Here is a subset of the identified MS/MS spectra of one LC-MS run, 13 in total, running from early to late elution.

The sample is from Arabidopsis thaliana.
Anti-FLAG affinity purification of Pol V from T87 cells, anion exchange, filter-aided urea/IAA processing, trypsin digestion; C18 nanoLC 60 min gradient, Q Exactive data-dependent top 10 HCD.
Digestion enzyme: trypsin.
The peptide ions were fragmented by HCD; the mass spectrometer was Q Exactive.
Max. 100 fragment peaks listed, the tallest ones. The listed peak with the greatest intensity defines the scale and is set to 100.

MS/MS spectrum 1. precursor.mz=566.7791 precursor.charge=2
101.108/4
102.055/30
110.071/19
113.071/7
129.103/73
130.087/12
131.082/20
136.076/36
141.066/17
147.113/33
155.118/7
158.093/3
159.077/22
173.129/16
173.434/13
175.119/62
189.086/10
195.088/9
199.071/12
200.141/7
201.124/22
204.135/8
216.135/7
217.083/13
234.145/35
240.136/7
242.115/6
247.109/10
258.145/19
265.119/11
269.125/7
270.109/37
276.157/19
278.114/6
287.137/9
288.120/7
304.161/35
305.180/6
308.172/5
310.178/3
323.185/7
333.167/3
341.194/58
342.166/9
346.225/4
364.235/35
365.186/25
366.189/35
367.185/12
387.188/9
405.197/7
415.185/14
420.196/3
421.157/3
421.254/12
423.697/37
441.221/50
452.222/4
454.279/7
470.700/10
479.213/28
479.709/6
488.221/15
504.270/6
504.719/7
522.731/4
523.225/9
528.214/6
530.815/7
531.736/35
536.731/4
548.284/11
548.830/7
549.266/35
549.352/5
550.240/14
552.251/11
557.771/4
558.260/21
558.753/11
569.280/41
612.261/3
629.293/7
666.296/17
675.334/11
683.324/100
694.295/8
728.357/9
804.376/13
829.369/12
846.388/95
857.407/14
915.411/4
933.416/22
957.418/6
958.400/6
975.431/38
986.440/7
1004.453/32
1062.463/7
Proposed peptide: KAEEGNVEEK (near certain)
Labelled peaks: {"129.103": "y1-H2O+", "147.113": "y1+", "1004.453": "y9+", "102.055": "immonium E", "933.416": "y8+", "558.260": "prec-NH3++", "258.145": "y2-H2O+", "276.157": "y2+", "857.407": "b8+", "804.376": "y7+", "130.087": "y1-NH3+", "675.334": "y6+", "387.188": "y3-H2O+", "728.357": "b7+", "986.440": "b9+", "405.197": "y3+", "629.293": "b6+", "200.141": "b2+", "504.270": "y4+", "101.108": "a1+", "915.411": "y8-H2O+", "557.771": "prec-H2O++", "612.261": "b6-NH3+", "420.196": "b8-H2O++"}

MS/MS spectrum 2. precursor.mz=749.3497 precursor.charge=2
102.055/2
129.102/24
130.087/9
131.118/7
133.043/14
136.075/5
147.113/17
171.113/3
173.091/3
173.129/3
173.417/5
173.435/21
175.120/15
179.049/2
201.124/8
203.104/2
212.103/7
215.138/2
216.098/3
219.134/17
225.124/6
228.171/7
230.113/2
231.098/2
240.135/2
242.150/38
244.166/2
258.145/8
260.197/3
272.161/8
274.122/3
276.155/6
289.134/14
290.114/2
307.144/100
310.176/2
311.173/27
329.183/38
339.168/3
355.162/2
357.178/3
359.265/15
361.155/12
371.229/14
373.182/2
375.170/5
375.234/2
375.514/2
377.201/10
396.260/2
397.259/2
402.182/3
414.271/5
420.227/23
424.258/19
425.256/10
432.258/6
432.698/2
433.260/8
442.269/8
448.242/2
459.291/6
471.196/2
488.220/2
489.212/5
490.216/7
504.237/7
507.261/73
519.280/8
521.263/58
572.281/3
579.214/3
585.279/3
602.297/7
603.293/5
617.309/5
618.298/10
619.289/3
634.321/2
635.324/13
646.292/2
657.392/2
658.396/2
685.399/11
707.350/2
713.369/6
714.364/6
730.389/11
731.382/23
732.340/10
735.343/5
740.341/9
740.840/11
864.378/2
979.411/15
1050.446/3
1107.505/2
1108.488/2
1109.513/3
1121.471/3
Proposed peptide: RQEASYEDAATEK (very likely)
Labelled peaks: {"129.102": "y1-H2O+", "147.113": "y1+", "979.411": "b8+", "740.840": "prec-NH3++", "377.201": "y3+", "740.341": "prec-H2O++", "130.087": "y1-NH3+", "258.145": "y2-H2O+", "519.280": "y5+", "490.216": "b8++", "276.155": "y2+", "735.343": "b6+", "136.075": "immonium Y", "572.281": "b5+", "1050.446": "b9+", "1121.471": "b10+", "707.350": "a6+", "864.378": "b7+", "448.242": "y4+", "102.055": "immonium E", "432.698": "b7++"}

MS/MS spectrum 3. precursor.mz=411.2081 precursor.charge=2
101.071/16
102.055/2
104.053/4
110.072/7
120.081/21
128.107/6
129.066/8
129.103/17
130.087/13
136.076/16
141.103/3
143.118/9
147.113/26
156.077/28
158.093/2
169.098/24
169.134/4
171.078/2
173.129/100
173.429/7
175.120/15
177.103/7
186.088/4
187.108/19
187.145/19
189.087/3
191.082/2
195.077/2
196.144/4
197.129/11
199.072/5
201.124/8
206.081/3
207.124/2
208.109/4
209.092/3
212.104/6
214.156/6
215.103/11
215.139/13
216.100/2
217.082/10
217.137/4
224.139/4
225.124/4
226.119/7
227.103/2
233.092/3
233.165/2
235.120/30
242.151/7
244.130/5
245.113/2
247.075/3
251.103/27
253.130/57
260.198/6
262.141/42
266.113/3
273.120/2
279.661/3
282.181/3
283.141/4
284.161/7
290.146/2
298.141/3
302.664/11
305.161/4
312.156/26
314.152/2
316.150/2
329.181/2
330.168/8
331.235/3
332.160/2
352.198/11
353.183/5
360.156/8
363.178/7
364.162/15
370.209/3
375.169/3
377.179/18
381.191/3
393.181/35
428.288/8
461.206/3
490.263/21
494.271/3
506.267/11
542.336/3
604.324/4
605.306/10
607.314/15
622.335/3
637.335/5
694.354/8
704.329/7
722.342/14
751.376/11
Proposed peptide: VDTLMDK (near certain)
Labelled peaks: {"262.141": "y2+", "393.181": "y3+", "312.156": "internal-DTL-H2O", "147.113": "y1+", "187.108": "a2+", "129.103": "y1-H2O+", "607.314": "y5+", "722.342": "y6+", "130.087": "y1-NH3+", "215.103": "b2+", "506.267": "y4+", "330.168": "internal-DTL", "704.329": "y6-H2O+", "244.130": "y2-H2O+", "104.053": "immonium M", "461.206": "internal-DTLM", "375.169": "y3-H2O+", "298.141": "b3-H2O+", "245.113": "y2-NH3+", "316.150": "b3+"}

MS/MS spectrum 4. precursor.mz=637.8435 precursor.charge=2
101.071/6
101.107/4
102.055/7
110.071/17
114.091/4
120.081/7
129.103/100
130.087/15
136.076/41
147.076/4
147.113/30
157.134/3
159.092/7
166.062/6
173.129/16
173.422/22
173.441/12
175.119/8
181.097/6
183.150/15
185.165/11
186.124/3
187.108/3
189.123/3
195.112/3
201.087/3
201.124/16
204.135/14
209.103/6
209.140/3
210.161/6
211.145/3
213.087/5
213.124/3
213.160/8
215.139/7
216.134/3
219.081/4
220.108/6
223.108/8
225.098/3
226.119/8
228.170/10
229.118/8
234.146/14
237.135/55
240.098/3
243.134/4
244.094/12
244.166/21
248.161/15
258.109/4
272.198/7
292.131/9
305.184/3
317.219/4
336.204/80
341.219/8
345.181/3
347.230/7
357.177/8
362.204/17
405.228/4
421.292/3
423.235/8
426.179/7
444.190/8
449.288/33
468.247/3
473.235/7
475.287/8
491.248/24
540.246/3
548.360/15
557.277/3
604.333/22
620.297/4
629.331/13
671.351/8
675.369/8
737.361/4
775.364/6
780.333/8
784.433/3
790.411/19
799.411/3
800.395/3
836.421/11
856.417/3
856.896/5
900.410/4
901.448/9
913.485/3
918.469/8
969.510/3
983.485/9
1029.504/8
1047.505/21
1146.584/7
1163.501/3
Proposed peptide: KVEQWIENTK (near certain)
Labelled peaks: {"129.103": "y1-H2O+", "147.113": "y1+", "491.248": "y4+", "604.333": "y5+", "1047.505": "y8+", "790.411": "y6+", "362.204": "y3+", "248.161": "y2+", "130.087": "y1-NH3+", "629.331": "prec-NH3++", "228.170": "b2+", "901.448": "y7-NH3+", "444.190": "internal-EQW", "671.351": "b5+", "1029.504": "y8-H2O+", "918.469": "y7+", "357.177": "internal-VEQ", "426.179": "internal-EQW-H2O", "1146.584": "y9+", "159.092": "immonium W", "473.235": "y4-H2O+", "102.055": "immonium E", "210.161": "b2-H2O+", "101.071": "immonium Q", "101.107": "a1+", "784.433": "b6+", "345.181": "y3-NH3+", "557.277": "internal-EQWI", "211.145": "b2-NH3+", "913.485": "b7+", "468.247": "b4-NH3+"}

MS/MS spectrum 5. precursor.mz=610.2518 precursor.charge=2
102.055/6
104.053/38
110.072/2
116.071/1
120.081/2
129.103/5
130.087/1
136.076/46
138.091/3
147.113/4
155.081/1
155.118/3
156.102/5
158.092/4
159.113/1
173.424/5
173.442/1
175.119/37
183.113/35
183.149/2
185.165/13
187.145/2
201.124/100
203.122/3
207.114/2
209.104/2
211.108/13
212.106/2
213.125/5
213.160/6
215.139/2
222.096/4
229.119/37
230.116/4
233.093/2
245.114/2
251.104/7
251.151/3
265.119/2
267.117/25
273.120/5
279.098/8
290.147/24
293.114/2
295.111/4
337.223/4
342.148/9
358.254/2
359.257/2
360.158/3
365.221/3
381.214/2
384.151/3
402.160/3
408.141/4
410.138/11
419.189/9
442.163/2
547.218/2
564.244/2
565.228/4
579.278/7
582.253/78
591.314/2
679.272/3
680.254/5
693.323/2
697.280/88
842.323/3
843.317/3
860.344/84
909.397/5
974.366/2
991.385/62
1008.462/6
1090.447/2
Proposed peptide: EVMYDYEDR (near certain)
Labelled peaks: {"201.124": "a2+", "697.280": "y5+", "860.344": "y6+", "582.253": "y4+", "991.385": "y7+", "136.076": "immonium Y", "104.053": "immonium M", "175.119": "y1+", "229.119": "b2+", "267.117": "internal-MY-CO", "290.147": "y2+", "211.108": "b2-H2O+", "410.138": "internal-MYD", "419.189": "y3+", "342.148": "b3-H2O+", "279.098": "internal-YD", "251.104": "internal-YD-CO", "102.055": "a1+", "680.254": "y5-NH3+", "273.120": "y2-NH3+", "565.228": "y4-NH3+", "295.111": "internal-MY", "408.141": "internal-DYE", "158.092": "y1-NH3+", "843.317": "y6-NH3+", "360.158": "b3+", "679.272": "y5-H2O+", "402.160": "y3-NH3+", "293.114": "internal-YE", "442.163": "internal-YDY", "974.366": "y7-NH3+", "1090.447": "y8+", "564.244": "y4-H2O+", "265.119": "internal-YE-CO"}

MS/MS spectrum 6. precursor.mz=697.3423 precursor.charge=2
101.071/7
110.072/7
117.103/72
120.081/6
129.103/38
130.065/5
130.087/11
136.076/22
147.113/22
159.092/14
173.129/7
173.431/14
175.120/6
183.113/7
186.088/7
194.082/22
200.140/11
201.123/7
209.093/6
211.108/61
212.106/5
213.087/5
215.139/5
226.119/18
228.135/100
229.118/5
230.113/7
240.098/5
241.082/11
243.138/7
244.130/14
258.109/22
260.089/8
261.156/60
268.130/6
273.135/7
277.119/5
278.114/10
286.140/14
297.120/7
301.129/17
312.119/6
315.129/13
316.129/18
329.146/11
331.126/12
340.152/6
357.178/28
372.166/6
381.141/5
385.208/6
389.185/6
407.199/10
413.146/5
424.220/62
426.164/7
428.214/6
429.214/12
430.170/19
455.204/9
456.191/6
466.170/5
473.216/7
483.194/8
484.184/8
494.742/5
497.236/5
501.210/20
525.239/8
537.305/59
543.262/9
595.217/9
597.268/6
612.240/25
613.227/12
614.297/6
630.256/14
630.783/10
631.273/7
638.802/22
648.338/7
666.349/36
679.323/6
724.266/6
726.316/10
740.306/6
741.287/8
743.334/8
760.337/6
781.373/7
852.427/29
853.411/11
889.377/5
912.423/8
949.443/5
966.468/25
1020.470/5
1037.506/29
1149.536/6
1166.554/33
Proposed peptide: VQEANWELYNK (near certain)
Labelled peaks: {"228.135": "b2+", "424.220": "y3+", "211.108": "b2-NH3+", "261.156": "y2+", "537.305": "y4+", "129.103": "y1-H2O+", "666.349": "y5+", "1166.554": "y9+", "1037.506": "y8+", "852.427": "y6+", "357.178": "b3+", "966.468": "y7+", "638.802": "y10-H2O++", "136.076": "immonium Y", "258.109": "internal-QE", "147.113": "y1+", "501.210": "internal-EANW", "430.170": "internal-NWE", "316.129": "internal-WE", "301.129": "internal-NW", "244.130": "y2-NH3+", "159.092": "immonium W", "315.129": "internal-EAN", "429.214": "internal-WEL", "329.146": "internal-QEA", "200.140": "a2+", "130.087": "y1-NH3+", "278.114": "internal-YN", "648.338": "y5-H2O+", "101.071": "immonium Q", "230.113": "internal-QE-CO", "297.120": "internal-EAN-H2O", "186.088": "internal-AN", "273.135": "internal-NW-CO", "340.152": "b3-NH3+", "372.166": "internal-ANW", "428.214": "b4+", "240.098": "internal-QE-H2O", "949.443": "y7-NH3+"}

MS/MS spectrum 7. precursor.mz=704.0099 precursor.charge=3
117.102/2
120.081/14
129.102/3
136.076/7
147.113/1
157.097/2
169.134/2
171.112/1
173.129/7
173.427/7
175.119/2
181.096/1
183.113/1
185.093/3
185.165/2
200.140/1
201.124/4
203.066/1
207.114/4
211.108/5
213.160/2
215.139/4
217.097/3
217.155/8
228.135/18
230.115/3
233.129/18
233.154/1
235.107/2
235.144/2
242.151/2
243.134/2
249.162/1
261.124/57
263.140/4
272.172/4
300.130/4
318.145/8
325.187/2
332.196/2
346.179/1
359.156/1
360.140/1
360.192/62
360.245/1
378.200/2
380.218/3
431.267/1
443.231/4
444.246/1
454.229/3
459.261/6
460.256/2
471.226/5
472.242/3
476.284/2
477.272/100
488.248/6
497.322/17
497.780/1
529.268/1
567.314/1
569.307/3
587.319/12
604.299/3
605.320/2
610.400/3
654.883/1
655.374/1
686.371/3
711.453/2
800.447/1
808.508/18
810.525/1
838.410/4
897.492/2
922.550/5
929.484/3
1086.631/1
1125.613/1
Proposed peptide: FSTVGSDSDEYNPTLPKPR (near certain)
Labelled peaks: {"808.508": "y7+", "497.322": "y4+", "120.081": "immonium F", "318.145": "b3-H2O+", "136.076": "immonium Y", "922.550": "y8+", "207.114": "a2+", "838.410": "y15++", "272.172": "y2+", "610.400": "y5+", "217.097": "b2-H2O+", "235.107": "b2+", "711.453": "y6+", "175.119": "y1+", "249.162": "y4++"}

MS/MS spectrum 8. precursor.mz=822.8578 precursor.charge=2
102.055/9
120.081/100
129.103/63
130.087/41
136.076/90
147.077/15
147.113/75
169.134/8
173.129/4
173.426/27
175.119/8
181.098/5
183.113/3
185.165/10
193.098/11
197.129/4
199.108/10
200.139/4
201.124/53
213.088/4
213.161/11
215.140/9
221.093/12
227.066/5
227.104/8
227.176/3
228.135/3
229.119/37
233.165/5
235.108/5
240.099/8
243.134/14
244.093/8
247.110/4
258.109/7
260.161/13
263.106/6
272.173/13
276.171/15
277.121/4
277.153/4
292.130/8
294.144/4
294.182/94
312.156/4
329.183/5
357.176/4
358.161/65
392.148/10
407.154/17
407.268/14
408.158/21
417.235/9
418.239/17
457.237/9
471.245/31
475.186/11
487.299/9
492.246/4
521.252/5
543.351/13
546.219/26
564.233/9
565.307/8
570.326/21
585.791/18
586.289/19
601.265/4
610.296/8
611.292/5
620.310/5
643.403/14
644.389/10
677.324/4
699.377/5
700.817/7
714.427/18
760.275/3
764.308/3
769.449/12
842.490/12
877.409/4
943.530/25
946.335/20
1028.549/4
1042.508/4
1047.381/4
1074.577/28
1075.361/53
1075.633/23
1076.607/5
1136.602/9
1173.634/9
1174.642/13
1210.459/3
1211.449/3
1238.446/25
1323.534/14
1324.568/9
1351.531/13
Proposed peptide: [+42.0106]-SDDDERGEEYLFK (near certain)
Labelled peaks: {"120.081": "immonium F", "294.182": "y2+", "136.076": "immonium Y", "147.113": "y1+", "129.103": "y1-H2O+", "1075.361": "b9+", "130.087": "y1-NH3+", "1238.446": "b10+", "570.326": "y4+", "946.335": "b8+", "586.289": "y9++ iso1", "585.791": "y9++", "276.171": "y2-H2O+", "1323.534": "a11+", "407.268": "y3+", "1351.531": "b11+", "102.055": "a1+", "700.817": "y11++", "227.066": "b2-H2O+", "699.377": "y5+", "1047.381": "a9+", "277.153": "y2-NH3+", "760.275": "b6+"}

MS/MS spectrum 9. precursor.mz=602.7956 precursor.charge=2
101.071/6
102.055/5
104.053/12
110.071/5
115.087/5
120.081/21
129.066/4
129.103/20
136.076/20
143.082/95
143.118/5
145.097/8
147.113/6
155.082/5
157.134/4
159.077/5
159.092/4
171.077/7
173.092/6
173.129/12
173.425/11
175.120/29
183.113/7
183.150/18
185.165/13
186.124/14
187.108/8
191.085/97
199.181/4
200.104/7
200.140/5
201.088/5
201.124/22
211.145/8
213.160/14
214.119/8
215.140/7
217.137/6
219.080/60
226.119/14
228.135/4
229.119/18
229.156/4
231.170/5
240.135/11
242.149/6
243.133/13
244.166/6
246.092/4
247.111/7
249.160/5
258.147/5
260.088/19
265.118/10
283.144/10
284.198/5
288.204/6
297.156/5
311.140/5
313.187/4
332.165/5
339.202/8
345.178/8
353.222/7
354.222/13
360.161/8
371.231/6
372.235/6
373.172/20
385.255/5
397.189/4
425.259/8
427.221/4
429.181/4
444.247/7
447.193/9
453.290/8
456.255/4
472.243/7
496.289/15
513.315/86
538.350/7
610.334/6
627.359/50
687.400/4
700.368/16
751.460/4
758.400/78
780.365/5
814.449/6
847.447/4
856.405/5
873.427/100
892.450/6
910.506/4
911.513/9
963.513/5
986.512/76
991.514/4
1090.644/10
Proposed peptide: SMLDMNPQLR (near certain)
Labelled peaks: {"873.427": "y7+", "191.085": "a2+", "513.315": "y4+", "758.400": "y6+", "986.512": "y8+", "219.080": "b2+", "627.359": "y5+", "175.120": "y1+", "201.124": "internal-LD-CO", "229.119": "internal-LD", "496.289": "y4-NH3+", "226.119": "internal-PQ", "104.053": "immonium M", "447.193": "b4+", "339.202": "internal-PQL", "360.161": "internal-MLD", "610.334": "y5-NH3+", "288.204": "y2+", "101.071": "immonium Q", "242.149": "internal-QL", "332.165": "b3+", "856.405": "y7-NH3+", "246.092": "internal-MN", "429.181": "b4-H2O+"}

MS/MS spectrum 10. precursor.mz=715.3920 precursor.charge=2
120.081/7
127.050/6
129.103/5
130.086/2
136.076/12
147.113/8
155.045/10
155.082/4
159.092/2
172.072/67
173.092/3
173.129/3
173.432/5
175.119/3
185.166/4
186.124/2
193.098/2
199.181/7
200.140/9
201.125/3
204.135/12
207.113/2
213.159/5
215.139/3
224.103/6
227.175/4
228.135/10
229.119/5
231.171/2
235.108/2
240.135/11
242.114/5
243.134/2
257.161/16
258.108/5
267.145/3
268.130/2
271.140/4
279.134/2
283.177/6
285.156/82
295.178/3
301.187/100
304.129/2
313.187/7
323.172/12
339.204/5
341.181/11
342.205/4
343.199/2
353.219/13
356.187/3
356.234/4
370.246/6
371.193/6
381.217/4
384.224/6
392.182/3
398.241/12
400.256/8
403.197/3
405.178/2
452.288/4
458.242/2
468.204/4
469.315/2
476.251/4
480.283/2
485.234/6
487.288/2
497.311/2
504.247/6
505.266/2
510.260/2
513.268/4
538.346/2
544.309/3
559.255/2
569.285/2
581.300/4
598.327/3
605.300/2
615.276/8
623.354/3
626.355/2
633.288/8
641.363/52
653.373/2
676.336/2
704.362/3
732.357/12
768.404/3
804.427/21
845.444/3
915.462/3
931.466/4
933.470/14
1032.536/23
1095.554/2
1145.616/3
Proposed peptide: GNLIVEYPGSVPGK (near certain)
Labelled peaks: {"301.187": "y3+", "285.156": "b3+", "172.072": "b2+", "641.363": "y7+", "1032.536": "y10+", "804.427": "y8+", "257.161": "a3+", "933.470": "y9+", "398.241": "b4+", "204.135": "y2+", "136.076": "immonium Y", "341.181": "internal-PGSV", "155.045": "b2-NH3+", "228.135": "internal-NL", "200.140": "internal-NL-CO", "400.256": "y4+", "147.113": "y1+", "199.181": "internal-LI-CO", "370.246": "a4+", "283.177": "y3-H2O+", "224.103": "internal-PGS-H2O", "229.119": "internal-VE", "213.159": "internal-IV", "242.114": "internal-PGS", "129.103": "y1-H2O+", "227.175": "internal-LI", "185.166": "internal-IV-CO", "381.217": "b4-NH3+", "155.082": "internal-PG", "342.205": "internal-IVE", "201.125": "internal-VE-CO", "1145.616": "y11+", "623.354": "y7-H2O+", "915.462": "y9-H2O+", "392.182": "internal-VEY", "267.145": "b3-H2O+", "544.309": "y6+", "626.355": "b6+", "497.311": "b5+", "505.266": "internal-IVEY", "480.283": "b5-NH3+", "130.086": "y1-NH3+", "186.124": "y2-H2O+", "487.288": "y5+", "268.130": "b3-NH3+", "405.178": "internal-YPGS", "469.315": "a5+"}

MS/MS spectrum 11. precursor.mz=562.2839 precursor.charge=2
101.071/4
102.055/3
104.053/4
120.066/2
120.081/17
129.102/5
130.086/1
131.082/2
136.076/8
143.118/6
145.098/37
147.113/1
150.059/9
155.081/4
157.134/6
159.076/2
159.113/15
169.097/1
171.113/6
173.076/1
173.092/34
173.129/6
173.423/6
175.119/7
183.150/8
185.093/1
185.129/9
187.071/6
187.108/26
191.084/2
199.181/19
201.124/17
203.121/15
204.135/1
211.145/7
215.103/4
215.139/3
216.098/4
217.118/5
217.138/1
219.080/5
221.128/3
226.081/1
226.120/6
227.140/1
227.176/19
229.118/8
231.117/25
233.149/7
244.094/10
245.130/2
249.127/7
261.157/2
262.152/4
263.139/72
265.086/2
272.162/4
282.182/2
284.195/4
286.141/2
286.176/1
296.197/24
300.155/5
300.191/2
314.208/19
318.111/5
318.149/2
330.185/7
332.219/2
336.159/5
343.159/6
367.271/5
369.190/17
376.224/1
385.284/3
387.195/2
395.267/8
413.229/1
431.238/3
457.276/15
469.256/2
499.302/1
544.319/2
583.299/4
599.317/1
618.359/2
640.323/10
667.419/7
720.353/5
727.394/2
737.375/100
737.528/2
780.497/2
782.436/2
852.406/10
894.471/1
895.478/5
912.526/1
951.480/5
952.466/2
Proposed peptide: TAVDPGNFFR (near certain)
Labelled peaks: {"737.375": "y6+", "145.098": "a2+", "173.092": "b2+", "369.190": "y6++", "120.081": "immonium F", "640.323": "y5+", "852.406": "y7+", "175.119": "y1+", "951.480": "y8+", "720.353": "y6-NH3+", "272.162": "b3+", "583.299": "y4+", "155.081": "b2-H2O+", "387.195": "b4+", "469.256": "y3+", "286.141": "internal-AVD"}

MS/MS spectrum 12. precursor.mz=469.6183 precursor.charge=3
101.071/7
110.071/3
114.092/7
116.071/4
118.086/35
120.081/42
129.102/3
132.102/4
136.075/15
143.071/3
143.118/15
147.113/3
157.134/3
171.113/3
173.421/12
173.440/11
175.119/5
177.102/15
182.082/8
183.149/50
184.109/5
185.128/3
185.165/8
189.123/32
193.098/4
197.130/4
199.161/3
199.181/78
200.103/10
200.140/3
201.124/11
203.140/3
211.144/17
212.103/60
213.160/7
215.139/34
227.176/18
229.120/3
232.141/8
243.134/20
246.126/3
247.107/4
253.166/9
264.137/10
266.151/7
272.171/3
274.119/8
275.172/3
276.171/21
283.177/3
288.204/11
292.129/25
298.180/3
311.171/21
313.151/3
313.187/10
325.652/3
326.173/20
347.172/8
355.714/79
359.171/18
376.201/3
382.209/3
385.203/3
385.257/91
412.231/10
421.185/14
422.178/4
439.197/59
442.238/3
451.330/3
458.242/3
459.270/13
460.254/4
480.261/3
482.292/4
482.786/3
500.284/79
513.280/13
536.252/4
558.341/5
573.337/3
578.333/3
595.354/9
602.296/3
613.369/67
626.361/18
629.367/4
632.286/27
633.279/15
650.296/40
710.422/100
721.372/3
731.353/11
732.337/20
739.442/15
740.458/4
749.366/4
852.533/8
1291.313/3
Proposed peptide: LEIAQLLLTHGAK (very likely)
Labelled peaks: {"215.139": "a2+", "243.134": "b2+", "626.361": "y6+", "739.442": "y7+", "513.280": "y5+", "201.124": "y2-NH3+", "412.231": "y4+", "595.354": "b11++", "852.533": "y8+", "101.071": "immonium Q", "482.292": "y9-NH3++", "275.172": "y3+", "147.113": "y1+", "129.102": "y1-H2O+", "200.140": "y2-H2O+", "110.071": "immonium H"}

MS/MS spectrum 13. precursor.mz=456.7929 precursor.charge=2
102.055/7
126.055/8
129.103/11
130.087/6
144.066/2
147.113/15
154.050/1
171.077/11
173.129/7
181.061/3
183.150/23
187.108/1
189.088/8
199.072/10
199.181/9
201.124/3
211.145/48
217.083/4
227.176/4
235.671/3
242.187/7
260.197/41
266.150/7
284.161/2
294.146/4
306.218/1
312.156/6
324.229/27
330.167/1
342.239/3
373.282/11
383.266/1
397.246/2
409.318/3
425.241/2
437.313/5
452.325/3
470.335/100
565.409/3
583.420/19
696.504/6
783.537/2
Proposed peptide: ESLLPLLK (near certain)
Labelled peaks: {"470.335": "y4+", "211.145": "internal-LP", "260.197": "y2+", "324.229": "internal-LLP", "183.150": "internal-LP-CO", "583.420": "y5+", "147.113": "y1+", "373.282": "y3+", "129.103": "y1-H2O+", "199.072": "b2-H2O+", "199.181": "internal-LL-CO", "189.088": "a2+", "242.187": "y2-H2O+", "173.129": "internal-SL-CO", "102.055": "a1+", "130.087": "y1-NH3+", "312.156": "b3-H2O+", "696.504": "y6+", "437.313": "internal-LLPL", "217.083": "b2+", "227.176": "internal-LL", "235.671": "y4++", "201.124": "internal-SL", "452.325": "y4-H2O+", "783.537": "y7+", "425.241": "b4-H2O+", "383.266": "y7-H2O++", "330.167": "b3+"}